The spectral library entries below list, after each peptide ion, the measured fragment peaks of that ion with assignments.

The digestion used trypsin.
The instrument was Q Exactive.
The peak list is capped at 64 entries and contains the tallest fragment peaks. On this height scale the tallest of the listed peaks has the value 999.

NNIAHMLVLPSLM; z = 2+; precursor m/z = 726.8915
-----
893.463 (999) b(8)
447.226 (759) y(4)
1006.547 (619) b(9)
167.081 (564) internal PS-H2O
185.091 (466) internal PS
794.396 (364) b(7)
150.058 (312) y(1)
550.272 (262) b(5)
681.312 (215) b(6)
183.149 (213) internal LP-CO
201.123 (172) internal SL
129.102 (167)
157.097 (150) internal PS-CO
560.309 (144) y(5)
263.142 (127) y(2)
211.144 (124) internal LP
280.165 (112) internal LPS-H2O
1172.619 (108) b(11)-H2O
120.081 (102)
876.438 (101) b(8)-NH3
229.093 (91) b(2)
104.053 (88) Imm-M
136.075 (86)
865.471 (85) a(8)
129.066 (85)
552.295 (84)
175.118 (82)
989.519 (82) b(9)-NH3
173.128 (81) internal SL-CO
110.071 (80) Imm-H
898.541 (73)
298.176 (66) internal LPS
481.259 (65) internal HMLV
522.279 (61) a(5)
594.342 (58)
133.031 (56)
455.211 (53)
1190.628 (51) b(11)
534.271 (50)
978.556 (48) a(9)
350.174 (47) y(3)
102.055 (47)
157.133 (46)
419.243 (44)
133.086 (44)
653.316 (43) a(6)
1078.565 (42)
665.382 (42)
240.097 (42)
766.402 (41) a(7)
453.221 (40)
413.213 (39) b(4)
429.212 (37) y(4)-H2O
101.071 (37)
382.190 (37) internal HML
383.265 (36)
169.133 (35)
605.313 (35)
197.128 (35)
342.178 (34) b(3)
777.369 (34) b(7)-NH3
411.259 (34) internal LPSL
399.551 (34)
393.250 (32)
-----
Probability: 0.99